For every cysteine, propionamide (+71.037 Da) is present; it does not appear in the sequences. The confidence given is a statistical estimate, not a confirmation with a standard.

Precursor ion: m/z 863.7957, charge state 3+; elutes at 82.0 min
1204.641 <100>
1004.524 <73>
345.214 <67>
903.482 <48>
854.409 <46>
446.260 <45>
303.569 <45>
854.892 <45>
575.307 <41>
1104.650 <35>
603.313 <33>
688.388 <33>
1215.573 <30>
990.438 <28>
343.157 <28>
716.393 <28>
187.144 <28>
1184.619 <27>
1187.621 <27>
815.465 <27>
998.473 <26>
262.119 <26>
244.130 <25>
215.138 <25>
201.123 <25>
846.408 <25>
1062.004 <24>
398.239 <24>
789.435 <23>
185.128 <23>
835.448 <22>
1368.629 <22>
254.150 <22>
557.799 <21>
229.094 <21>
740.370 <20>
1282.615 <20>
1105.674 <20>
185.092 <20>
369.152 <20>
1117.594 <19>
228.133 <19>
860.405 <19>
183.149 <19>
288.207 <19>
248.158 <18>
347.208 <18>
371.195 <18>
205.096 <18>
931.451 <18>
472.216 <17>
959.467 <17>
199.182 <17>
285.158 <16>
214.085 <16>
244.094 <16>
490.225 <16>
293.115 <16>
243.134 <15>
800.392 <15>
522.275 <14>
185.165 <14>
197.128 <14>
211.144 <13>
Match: FGGIDILVNNASAISLTNTLETPTK [near certain, 99%]
Modifications: none
Elemental formula: C114H189N29O39
Calculated monoisotopic mass: 2588.3697 Da
Explained intensity: 51%
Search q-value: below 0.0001
Source protein: Hydroxysteroid dehydrogenase-like protein 2 (HSDL2, A4FUZ6)
Organism: Bos taurus
Measured neutral mass: 2588.365 Da
Order taken from the database: F1-G2, I4-D5, N9-I14, T24-K25
Labelled peaks:
185.128  internal AI
187.144  internal LT-CO
197.128  internal LT-H2O
201.123  internal IS
205.096  b2
215.138  internal LT
228.133  internal GGI
229.094  internal NN
243.134  internal LE
248.158  y2
262.119  b3
345.214  y3
446.260  y4
472.216  b5-H2O
490.225  b5
575.307  y5
603.313  b6
688.388  y6
716.393  b7
789.435  y7
815.465  b8
903.482  y8
1004.524  y9
1117.594  y10
1184.619  y23-NH3^2
1187.621  y11-NH3
1204.641  y11

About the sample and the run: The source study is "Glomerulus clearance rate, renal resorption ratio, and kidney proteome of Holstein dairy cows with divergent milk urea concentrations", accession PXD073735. The biological source of the sample is Bos taurus. Sample conditions: strain: German Holstein; material: kidney cortex and medulla; medium: total mixed ration, 15% crude protein. The sample was digested using trypsin. MS/MS acquired on Q Exactive HF.